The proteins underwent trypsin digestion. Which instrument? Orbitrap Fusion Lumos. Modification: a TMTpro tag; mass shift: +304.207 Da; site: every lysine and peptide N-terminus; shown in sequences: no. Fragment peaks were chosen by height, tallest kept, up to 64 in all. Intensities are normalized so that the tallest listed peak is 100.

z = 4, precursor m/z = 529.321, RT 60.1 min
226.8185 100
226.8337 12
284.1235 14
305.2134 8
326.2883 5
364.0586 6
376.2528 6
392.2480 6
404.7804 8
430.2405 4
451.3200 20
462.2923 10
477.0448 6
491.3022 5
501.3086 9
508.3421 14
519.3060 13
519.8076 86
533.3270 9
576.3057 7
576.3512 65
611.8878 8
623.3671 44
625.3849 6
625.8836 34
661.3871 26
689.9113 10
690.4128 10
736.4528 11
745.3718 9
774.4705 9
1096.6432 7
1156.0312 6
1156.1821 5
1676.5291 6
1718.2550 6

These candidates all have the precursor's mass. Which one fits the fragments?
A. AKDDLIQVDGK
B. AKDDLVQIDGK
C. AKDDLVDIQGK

Candidate B. In terms of matched b and y ions, the counts are 8 for A, 11 for B and 8 for C.

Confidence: 99%
Peak labels: 305.2134 -> intact tag | 376.2528 -> b1 | 404.7804 -> b2(2+) | 451.3200 -> y1 | 462.2923 -> b3(2+) | 508.3421 -> y2 | 519.8076 -> b4(2+) | 576.3512 -> b5(2+) | 623.3671 -> y3 | 625.8836 -> b6(2+) | 689.9113 -> b7(2+) | 690.4128 -> b7(2+) iso1 | 736.4528 -> y4